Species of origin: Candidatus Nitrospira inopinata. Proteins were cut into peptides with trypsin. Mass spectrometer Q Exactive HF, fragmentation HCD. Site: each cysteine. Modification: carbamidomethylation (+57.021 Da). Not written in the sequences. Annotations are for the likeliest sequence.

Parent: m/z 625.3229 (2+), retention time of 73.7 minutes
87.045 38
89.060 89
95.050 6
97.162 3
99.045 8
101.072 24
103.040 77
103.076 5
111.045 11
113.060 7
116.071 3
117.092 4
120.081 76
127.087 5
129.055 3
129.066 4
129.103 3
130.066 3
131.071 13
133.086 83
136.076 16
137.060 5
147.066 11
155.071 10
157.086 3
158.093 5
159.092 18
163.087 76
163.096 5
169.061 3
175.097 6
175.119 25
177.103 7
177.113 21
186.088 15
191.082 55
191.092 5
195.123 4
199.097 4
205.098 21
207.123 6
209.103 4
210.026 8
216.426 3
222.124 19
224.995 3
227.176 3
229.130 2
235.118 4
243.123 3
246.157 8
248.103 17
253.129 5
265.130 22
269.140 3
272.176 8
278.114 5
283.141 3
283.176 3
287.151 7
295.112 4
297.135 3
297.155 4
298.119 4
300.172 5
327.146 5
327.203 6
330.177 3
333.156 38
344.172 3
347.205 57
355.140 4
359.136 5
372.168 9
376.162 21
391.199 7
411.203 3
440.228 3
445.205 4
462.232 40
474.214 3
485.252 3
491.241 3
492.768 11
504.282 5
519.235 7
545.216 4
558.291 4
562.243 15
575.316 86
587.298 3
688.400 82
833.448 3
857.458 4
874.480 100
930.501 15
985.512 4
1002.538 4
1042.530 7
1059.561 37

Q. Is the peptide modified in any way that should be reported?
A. Yes, this peptide has carbamylation on the N-terminus.

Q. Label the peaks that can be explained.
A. y1 (175.119), y2 (246.157), y3 (347.205), y4 (462.232), y5 (575.316), y6 (688.400), y7 (874.480), y8 (1002.538), y9 (1059.561), b1 (191.082), b2 (248.103), b3 (376.162), b4 (562.243), y1-NH3 (158.093), y2-NH3 (229.130), y3-NH3 (330.177), y4-NH3 (445.205), y5-NH3 (558.291), y7-NH3 (857.458), y8-NH3 (985.512), y8-H2O^2+ (492.768), y9-NH3 (1042.530), b3-NH3 (359.136), b4-NH3 (545.216), a1 (163.087), int. GQ (186.088), int. IL (227.176), int. WI-CO (272.176), int. WI (300.172), int. GQW (372.168), int. GQWI (485.252), imm. Q (101.072), imm. F (120.081), imm. W (159.092)

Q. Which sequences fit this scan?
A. [+43.0058]-FGQWILDTAR
Match confidence: 0.90
Runners-up: none

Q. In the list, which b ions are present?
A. b1, b2, b3 and b4.

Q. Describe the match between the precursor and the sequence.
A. The deviation from the calculated m/z of 625.3198 is +4.9 ppm.

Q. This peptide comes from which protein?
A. Protogloblin ApPgb (NITINOP_1476, A0A0S4KPT6), residues 94 to 103.